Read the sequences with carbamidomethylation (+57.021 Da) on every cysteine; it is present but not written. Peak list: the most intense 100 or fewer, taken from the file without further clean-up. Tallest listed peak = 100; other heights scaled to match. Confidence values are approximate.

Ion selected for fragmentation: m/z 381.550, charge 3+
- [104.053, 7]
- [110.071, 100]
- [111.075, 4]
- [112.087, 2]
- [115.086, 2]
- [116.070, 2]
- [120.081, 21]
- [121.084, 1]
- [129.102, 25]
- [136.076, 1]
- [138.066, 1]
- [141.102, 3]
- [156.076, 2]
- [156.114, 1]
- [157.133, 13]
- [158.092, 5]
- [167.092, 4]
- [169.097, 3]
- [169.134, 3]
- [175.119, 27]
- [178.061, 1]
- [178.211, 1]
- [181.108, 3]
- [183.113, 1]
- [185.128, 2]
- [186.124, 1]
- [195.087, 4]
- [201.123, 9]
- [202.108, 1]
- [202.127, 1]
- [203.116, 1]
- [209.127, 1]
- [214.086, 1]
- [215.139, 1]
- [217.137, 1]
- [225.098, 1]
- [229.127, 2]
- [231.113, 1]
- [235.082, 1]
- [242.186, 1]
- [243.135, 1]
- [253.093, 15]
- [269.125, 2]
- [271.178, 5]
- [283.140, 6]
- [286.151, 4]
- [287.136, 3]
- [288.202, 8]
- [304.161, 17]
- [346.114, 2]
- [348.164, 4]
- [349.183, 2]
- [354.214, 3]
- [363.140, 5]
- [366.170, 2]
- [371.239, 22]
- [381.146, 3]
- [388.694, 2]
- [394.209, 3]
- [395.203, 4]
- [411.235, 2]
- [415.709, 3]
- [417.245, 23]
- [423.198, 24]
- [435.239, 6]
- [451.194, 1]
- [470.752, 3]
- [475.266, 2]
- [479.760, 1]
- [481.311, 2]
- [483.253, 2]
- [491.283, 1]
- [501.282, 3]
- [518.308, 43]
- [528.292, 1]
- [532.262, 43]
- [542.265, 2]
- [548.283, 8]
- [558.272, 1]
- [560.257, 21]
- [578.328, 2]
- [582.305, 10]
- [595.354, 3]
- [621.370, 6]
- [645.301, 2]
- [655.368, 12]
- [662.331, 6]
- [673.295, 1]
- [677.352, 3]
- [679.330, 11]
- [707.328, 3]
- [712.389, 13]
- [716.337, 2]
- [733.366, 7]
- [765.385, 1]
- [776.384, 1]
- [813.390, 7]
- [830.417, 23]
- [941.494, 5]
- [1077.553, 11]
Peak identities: 104.053 immonium M | 112.087 immonium R-NH3 | 157.133 a2 | 158.092 y1-NH3 | 175.119 y1 | 185.128 b2 | 209.127 y3^2 | 283.140 internal PAN | 286.151 y2-H2O | 287.136 y2-NH3 | 304.161 y2 | 411.235 b8-H2O^2 | 415.709 y7^2 | 417.245 y3 | 470.752 y8-H2O^2 | 479.760 y8^2 | 481.311 b5 | 548.283 y4 | 578.328 b6-NH3 | 595.354 b6 | 645.301 y5-NH3 | 662.331 y5 | 716.337 y6-NH3 | 733.366 y6 | 813.390 y7-NH3 | 830.417 y7 | 941.494 y8-NH3
Potential peptides: {"ALKPANMLER": "secure"}
PTMs: none; Formula: C49H87N15O14S; Theoretical neutral mass: 1141.6278 Da; Cleavages seen: 8 of 9; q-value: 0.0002; Order not shown by the fragments: A1-L2

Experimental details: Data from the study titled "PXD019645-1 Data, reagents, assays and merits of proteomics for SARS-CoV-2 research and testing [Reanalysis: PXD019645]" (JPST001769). The sample was digested using trypsin. The instrument was Orbitrap Fusion Lumos.